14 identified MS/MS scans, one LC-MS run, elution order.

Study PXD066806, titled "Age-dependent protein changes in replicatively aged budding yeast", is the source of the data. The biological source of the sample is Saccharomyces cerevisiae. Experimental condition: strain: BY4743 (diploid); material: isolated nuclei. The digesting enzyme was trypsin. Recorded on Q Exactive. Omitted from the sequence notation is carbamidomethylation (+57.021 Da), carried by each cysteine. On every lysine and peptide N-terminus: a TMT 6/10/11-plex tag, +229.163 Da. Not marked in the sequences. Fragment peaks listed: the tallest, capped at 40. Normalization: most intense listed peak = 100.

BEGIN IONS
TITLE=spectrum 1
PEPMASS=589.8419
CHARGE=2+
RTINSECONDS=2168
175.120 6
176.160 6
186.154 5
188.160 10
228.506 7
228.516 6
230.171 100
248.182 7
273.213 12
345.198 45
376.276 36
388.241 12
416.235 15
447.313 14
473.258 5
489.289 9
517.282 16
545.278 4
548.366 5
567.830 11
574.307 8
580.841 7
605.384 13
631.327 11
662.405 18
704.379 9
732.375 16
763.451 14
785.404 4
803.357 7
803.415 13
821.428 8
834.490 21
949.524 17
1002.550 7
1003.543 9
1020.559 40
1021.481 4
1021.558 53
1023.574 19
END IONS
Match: DATGGTAK
Match confidence: 99%
Chemical formula: C44[13C]8H89N11[15N]2O17 | Calculated mass: 1177.6708 Da | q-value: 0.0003 | Neutral mass: 1177.669 Da | Residues whose order the peaks leave open: none
Identified fragments:
cleaved tag	230.171
b1	345.198
y1	376.276
y7	834.490
y5	662.405
b6	732.375
b3	517.282
b2	416.235
y2	447.313
y6	763.451
b7	803.415
y4	605.384
a2	388.241
b5	631.327
a6	704.379
a3	489.289
b4	574.307
precursor-H2O++	580.841
y3	548.366
b7-H2O	785.404

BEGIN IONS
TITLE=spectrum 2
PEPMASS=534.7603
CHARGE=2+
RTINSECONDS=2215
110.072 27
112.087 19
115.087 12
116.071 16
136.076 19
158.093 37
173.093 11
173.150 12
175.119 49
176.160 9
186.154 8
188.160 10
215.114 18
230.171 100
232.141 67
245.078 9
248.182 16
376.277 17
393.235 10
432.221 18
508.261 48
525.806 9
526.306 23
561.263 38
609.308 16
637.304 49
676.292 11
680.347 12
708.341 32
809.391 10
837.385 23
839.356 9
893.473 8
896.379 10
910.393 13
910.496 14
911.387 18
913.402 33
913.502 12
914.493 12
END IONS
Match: YDEAEGR
Match confidence: 99%
Chemical formula: C42[13C]4H70N11[15N]O17 | Calculated mass: 1067.5086 Da | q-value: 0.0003 | Neutral mass: 1067.506 Da | Residues whose order the peaks leave open: none
Identified fragments:
cleaved tag	230.171
y2	232.141
b3	637.304
y1	175.119
b2	508.261
y5	561.263
y1-NH3	158.093
b4	708.341
b5	837.385
Imm-R-NH3	112.087
Imm-Y	136.076
y4	432.221
y2-NH3	215.114
a3	609.308
a4	680.347
y6	676.292
a5	809.391
b1	393.235
internal-DE	245.078

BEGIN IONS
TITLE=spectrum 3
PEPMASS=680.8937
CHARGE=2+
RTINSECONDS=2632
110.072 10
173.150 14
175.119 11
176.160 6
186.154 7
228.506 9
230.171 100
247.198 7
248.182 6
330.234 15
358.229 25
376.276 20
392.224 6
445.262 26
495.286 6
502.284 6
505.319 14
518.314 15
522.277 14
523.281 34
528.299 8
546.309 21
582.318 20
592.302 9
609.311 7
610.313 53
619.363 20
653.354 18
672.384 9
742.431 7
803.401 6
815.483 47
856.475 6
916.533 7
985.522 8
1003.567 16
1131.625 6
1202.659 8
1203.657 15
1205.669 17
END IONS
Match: QSTPVNEK
Match confidence: 99%
Chemical formula: C53[13C]8H103N13[15N]2O19 | Calculated mass: 1359.7764 Da | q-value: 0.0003 | Neutral mass: 1359.773 Da | Residues whose order the peaks leave open: P4-V5
Identified fragments:
cleaved tag	230.171
y5	815.483
b2	445.262
b1	358.229
b3	546.309
y3	619.363
y1	376.276
y7	1003.567
a1	330.234
a3	518.314
y2	505.319
precursor-NH3++	672.384
b7	985.522
b3-H2O	528.299
y6	916.533
b5	742.431
y7++	502.284
b6	856.475

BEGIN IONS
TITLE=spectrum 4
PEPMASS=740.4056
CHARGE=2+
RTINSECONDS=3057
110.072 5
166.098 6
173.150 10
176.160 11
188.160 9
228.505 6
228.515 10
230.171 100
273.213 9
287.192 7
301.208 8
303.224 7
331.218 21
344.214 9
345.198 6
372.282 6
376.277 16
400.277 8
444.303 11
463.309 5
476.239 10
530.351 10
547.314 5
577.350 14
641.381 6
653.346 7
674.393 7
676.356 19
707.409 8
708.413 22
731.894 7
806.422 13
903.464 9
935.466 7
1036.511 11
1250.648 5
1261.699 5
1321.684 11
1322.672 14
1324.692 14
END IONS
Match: TLTENDNSK
Match confidence: 99%
Chemical formula: C56[13C]8H108N14[15N]2O23 | Calculated mass: 1478.7982 Da | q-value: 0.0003 | Neutral mass: 1478.797 Da | Residues whose order the peaks leave open: N5-D6
Identified fragments:
cleaved tag	230.171
b1	331.218
y1	376.277
y3	577.350
y5	806.422
b2	444.303
y7	1036.511
b6	903.464
b4	674.393
y6	935.466
precursor-NH3++	731.894
a1	303.224
y2	463.309

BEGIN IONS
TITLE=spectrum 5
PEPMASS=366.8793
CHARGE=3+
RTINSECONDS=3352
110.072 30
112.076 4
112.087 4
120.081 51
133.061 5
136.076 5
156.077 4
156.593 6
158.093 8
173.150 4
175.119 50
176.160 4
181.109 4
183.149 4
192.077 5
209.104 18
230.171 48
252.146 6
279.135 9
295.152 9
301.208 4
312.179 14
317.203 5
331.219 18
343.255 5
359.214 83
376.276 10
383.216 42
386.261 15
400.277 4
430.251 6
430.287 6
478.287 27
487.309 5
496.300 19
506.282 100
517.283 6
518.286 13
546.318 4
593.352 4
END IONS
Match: EFPLAHR
Match confidence: 99%
Chemical formula: C48[13C]4H80N13[15N]O12 | Calculated mass: 1097.6185 Da | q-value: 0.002 | Neutral mass: 1097.616 Da | Residues whose order the peaks leave open: none
Identified fragments:
b2	506.282
b1	359.214
Imm-F	120.081
y1	175.119
cleaved tag	230.171
y3	383.216
Imm-H	110.072
a2	478.287
y4	496.300
a1	331.219
internal-AH	209.104
y2	312.179
y2-NH3	295.152
y1-NH3	158.093
y2++	156.593
internal-AH-CO	181.109
y5	593.352
Imm-R-NH3	112.087

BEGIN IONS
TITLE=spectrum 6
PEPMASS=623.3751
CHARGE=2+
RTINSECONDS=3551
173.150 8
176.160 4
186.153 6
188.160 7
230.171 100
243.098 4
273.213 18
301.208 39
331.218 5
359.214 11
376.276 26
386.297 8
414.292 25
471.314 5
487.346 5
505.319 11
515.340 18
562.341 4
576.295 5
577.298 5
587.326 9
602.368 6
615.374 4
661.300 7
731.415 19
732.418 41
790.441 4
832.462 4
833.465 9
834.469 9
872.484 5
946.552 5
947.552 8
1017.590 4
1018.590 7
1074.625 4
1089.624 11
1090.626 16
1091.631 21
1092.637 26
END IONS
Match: ALTPEEK
Match confidence: 95%
Chemical formula: C50[13C]8H98N10[15N]2O17 | Calculated mass: 1244.7382 Da | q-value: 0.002 | Neutral mass: 1244.736 Da | Residues whose order the peaks leave open: P4-E5
Identified fragments:
cleaved tag	230.171
b1	301.208
y1	376.276
b2	414.292
y4	731.415
b3	515.340
a1	273.213
y2	505.319
a2	386.297
a3	487.346
y5	832.462

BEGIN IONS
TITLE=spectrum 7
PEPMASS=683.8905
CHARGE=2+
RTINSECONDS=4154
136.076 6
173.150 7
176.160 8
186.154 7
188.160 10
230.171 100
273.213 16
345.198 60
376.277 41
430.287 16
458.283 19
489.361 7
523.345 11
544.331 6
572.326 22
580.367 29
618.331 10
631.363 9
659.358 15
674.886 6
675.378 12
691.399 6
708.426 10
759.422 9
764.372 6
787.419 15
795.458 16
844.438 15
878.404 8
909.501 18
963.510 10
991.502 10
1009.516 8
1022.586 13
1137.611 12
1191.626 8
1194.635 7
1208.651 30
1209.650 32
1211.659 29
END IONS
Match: DINSQGFK
Match confidence: 99%
Chemical formula: C55[13C]8H101N13[15N]2O18 | Calculated mass: 1365.7658 Da | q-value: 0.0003 | Neutral mass: 1365.766 Da | Residues whose order the peaks leave open: none
Identified fragments:
cleaved tag	230.171
b1	345.198
y1	376.277
y3	580.367
b3	572.326
b2	458.283
y6	909.501
y5	795.458
a2	430.287
b5	787.419
b6	844.438
b4	659.358
y7	1022.586
precursor-NH3++	675.378
y2	523.345
y4	708.426
b7	991.502
a7	963.510
a4	631.363
a5	759.422
a3	544.331
y4-NH3	691.399
precursor-H2O++	674.886

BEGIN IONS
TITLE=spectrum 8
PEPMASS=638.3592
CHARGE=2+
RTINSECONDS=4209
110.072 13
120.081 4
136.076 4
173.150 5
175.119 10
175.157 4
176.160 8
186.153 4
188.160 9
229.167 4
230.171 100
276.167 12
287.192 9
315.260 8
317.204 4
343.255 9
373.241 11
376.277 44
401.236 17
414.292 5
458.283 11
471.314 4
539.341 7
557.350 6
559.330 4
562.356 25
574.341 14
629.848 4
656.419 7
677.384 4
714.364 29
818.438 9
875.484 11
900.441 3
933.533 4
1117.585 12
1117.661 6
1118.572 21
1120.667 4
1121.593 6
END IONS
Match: IDVVTNETR
Match confidence: 99%
Chemical formula: C51[13C]4H95N14[15N]O19 | Calculated mass: 1274.7033 Da | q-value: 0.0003 | Neutral mass: 1274.704 Da | Residues whose order the peaks leave open: T5-E7
Identified fragments:
cleaved tag	230.171
y2	276.167
b2	458.283
y1	175.119
y7	818.438
b1	343.255
a1	315.260
b4	656.419
b3-H2O	539.341
b3	557.350
precursor-NH3++	629.848

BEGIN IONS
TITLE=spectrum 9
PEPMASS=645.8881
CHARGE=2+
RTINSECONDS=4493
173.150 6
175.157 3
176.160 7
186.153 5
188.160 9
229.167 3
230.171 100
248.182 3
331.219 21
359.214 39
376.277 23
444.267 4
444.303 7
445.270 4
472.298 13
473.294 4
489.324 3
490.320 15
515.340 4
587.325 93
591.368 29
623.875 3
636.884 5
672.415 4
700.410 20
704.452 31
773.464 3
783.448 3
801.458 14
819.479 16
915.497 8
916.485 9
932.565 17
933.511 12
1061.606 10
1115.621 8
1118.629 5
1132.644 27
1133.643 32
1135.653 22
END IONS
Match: ELDITNK
Match confidence: 99%
Chemical formula: C51[13C]8H101N11[15N]2O18 | Calculated mass: 1289.7597 Da | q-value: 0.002 | Neutral mass: 1289.762 Da | Residues whose order the peaks leave open: none
Identified fragments:
cleaved tag	230.171
b3	587.325
b1	359.214
y4	704.452
y3	591.368
y1	376.277
a1	331.219
b4	700.410
y6	932.565
y5	819.479
y2	490.320
b5	801.458
b2	472.298
b6	915.497
a2	444.303
precursor-H2O++	636.884
a4	672.415
y2-NH3	473.294
b5-H2O	783.448
a5	773.464

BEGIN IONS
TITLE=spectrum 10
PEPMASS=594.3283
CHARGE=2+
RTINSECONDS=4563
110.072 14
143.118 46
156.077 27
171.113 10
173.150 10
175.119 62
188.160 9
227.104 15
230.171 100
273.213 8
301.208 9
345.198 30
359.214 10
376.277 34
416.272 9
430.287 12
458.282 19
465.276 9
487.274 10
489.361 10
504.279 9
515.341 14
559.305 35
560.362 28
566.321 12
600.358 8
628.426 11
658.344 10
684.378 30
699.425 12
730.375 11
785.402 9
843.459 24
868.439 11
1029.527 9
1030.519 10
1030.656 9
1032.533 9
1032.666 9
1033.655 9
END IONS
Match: DLPELTDR
Match confidence: 95%
Chemical formula: C48[13C]4H87N12[15N]O18 | Calculated mass: 1186.6397 Da | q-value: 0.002 | Neutral mass: 1186.642 Da | Residues whose order the peaks leave open: P3-E4, L5-D7
Identified fragments:
cleaved tag	230.171
y1	175.119
b4	684.378
b1	345.198
y7	843.459
b2	458.282
a2	430.287
y6	730.375
y4	504.279

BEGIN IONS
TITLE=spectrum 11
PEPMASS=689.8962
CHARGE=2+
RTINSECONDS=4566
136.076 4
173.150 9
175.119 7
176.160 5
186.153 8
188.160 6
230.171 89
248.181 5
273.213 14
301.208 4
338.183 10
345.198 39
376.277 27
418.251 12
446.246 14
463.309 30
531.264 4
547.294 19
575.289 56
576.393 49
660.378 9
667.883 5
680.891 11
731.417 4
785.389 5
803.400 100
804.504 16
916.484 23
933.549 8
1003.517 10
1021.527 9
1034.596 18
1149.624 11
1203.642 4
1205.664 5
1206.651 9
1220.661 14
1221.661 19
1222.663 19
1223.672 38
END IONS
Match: DTEIDLSK
Match confidence: 99%
Chemical formula: C54[13C]8H105N11[15N]2O21 | Calculated mass: 1377.7757 Da | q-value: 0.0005 | Neutral mass: 1377.778 Da | Residues whose order the peaks leave open: I4-D5
Identified fragments:
b5	803.400
cleaved tag	230.171
b3	575.289
y3	576.393
b1	345.198
y2	463.309
y1	376.277
b6	916.484
a3	547.294
y7	1034.596
y5	804.504
b2	446.246
a2	418.251
precursor-H2O++	680.891
b7	1003.517
y6	933.549
b5-H2O	785.389

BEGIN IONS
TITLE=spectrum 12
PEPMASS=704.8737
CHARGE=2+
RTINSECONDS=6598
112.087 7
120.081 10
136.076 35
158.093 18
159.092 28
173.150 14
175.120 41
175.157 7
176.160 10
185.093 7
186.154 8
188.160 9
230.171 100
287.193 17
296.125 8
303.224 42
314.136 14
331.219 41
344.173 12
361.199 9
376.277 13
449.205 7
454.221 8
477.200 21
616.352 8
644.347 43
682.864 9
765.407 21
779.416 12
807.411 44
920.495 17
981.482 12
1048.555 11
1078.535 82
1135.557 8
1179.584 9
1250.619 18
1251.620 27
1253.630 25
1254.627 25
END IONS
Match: TPSEYIQWR
Match confidence: 99%
Chemical formula: C62[13C]4H98N15[15N]O18 | Calculated mass: 1407.7350 Da | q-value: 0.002 | Neutral mass: 1407.733 Da | Residues whose order the peaks leave open: S3-E4
Identified fragments:
cleaved tag	230.171
y8	1078.535
b5	807.411
b4	644.347
a1	303.224
b1	331.219
y1	175.120
Imm-Y	136.076
Imm-W	159.092
internal-PSEY	477.200
y5	765.407
y1-NH3	158.093
b6	920.495
internal-PSE	314.136
y7	981.482
y2-NH3	344.173
a5	779.416
b7	1048.555
y2	361.199
a4	616.352
internal-PSE-H2O	296.125
internal-PS	185.093
Imm-R-NH3	112.087

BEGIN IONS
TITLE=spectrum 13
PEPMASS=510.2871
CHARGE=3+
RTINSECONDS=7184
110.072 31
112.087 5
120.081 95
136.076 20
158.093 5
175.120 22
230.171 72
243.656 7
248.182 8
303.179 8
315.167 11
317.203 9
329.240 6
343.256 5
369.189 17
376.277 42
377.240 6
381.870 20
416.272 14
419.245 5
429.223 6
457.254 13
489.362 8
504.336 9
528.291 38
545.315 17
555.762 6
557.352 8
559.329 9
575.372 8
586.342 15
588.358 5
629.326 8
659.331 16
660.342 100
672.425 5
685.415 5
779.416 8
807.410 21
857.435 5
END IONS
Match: FHDLDPAQK
Match confidence: 99%
Chemical formula: C64[13C]8H111N15[15N]2O19 | Calculated mass: 1527.8451 Da | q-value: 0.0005 | Neutral mass: 1527.839 Da | Residues whose order the peaks leave open: H2-D3, L4-D5
Identified fragments:
Imm-F	120.081
cleaved tag	230.171
y1	376.277
Imm-H	110.072
b3++	315.167
y2	504.336
b3	629.326
y3	575.372
b5++	429.223
b1	377.240
b5	857.435
y4	672.425

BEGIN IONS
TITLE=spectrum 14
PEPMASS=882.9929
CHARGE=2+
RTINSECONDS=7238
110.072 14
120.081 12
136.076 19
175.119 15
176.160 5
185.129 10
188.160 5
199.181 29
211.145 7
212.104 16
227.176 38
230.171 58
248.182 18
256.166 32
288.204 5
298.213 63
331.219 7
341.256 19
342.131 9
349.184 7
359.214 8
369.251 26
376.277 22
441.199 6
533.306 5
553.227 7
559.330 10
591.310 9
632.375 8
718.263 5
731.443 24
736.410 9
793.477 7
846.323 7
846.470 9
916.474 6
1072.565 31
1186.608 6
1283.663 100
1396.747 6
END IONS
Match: EYITIPLDSSEIR
Match confidence: 90%
Chemical formula: C76[13C]4H130N17[15N]O26 | Calculated mass: 1763.9508 Da | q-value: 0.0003 | Neutral mass: 1763.971 Da | Residues whose order the peaks leave open: Y2-T4, P6-D8, S9-E11
Identified fragments:
cleaved tag	230.171
Imm-Y	136.076
y1	175.119
y5	591.310
b4	736.410
b1	359.214
a1	331.219
y8	916.474
y2	288.204